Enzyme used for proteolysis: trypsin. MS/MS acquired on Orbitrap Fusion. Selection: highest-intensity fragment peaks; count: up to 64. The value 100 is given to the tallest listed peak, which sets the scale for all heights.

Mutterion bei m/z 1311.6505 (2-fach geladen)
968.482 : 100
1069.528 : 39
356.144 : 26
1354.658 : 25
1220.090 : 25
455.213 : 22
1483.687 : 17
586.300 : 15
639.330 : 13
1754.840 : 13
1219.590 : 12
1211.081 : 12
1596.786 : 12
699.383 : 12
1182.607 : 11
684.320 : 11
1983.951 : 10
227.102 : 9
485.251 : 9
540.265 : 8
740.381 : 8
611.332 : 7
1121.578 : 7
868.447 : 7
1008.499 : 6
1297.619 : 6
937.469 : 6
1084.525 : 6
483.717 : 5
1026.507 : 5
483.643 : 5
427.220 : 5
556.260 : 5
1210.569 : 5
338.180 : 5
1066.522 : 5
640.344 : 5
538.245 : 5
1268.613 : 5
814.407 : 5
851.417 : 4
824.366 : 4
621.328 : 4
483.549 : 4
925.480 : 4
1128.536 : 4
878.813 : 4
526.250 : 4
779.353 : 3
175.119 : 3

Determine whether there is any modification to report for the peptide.
No, nothing to report.

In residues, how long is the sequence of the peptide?
The peptide has 24 residues.

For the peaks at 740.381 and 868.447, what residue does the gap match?
The peaks are 128.066 apart, matching glutamine (Q) with residue mass 128.059.

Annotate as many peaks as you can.
175.12 y1
227.10 internal PE
338.18 y2
356.14 internal PEE
427.22 internal DITP
455.21 internal PEEV
485.25 y3
540.27 b5
556.26 internal PEEVT
586.30 y4
621.33 b6-H2O
639.33 b6
684.32 internal PEEVTQ
699.38 y5
740.38 b7
814.41 y6
851.42 b8-NH3
868.45 b8
968.48 y8
1008.50 b10-H2O
1026.51 b10
1069.53 y9
1121.58 b11-H2O
1182.61 y10
1210.57 y22-H2O++
1211.08 y22-NH3++
1219.59 y22++
1220.09 y22++ isotope
1268.61 b12
1297.62 y11
1354.66 y12
1483.69 y13
1596.79 y14
1754.84 y16
1983.95 y18

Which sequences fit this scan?
ALPEEVTQGTLEGDITPGDITFYR 0.99

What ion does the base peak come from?
That peak, m/z 968.482, is y8: the last 8 residues (PGDITFYR), charge 1+.

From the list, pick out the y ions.
y1, y2, y3, y4, y5, y6, y8, y9, y10, y11, y12, y13, y14, y16, y18 and y22.

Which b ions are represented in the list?
b5, b6, b7, b8, b10 and b12.

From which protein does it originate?
Fucose isomerase (ABID13_003251, A0A3E2VJU2, Enterocloster citroniae), residues 375 to 398 (not unique: other genes encoding it, 1).